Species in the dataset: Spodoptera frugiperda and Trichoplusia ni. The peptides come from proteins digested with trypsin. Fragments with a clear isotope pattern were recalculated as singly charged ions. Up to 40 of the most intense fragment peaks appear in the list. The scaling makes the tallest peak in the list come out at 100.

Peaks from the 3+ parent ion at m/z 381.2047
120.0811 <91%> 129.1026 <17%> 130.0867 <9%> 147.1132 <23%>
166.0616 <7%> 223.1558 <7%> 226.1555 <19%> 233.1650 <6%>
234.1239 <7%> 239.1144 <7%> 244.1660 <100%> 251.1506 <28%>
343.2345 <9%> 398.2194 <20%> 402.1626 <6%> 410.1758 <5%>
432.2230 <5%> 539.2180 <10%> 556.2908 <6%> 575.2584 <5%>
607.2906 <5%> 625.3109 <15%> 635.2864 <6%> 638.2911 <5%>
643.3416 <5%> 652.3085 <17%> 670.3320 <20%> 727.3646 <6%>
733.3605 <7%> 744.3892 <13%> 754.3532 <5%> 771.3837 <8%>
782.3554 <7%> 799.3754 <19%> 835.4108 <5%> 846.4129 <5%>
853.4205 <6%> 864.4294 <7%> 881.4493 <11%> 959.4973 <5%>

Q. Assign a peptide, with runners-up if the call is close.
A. FLHTGNEVPK
Confidence: 0.99

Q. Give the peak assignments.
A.
- y1, 147.11
- y2, 244.17
- y3, 343.23
- y6, 643.34
- y7, 744.39
- y8, 881.45
- b3, 398.22
- b5, 556.29
- b6, 670.33
- b7, 799.38
- y1-H2O, 129.10
- y1-NH3, 130.09
- y2-H2O, 226.16
- y7-NH3, 727.36
- y8-NH3, 864.43
- y8-H2O++, 432.22
- b7-NH3, 782.36
- a2, 233.17
- a7, 771.38
- int. LH-CO, 223.16
- int. HT, 239.11
- int. LH, 251.15
- int. TGNE, 402.16
- int. HTGN, 410.18
- immonium F, 120.08

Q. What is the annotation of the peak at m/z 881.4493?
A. What appears at m/z 881.4493 is y8, namely the last 8 residues (HTGNEVPK), charge 1+.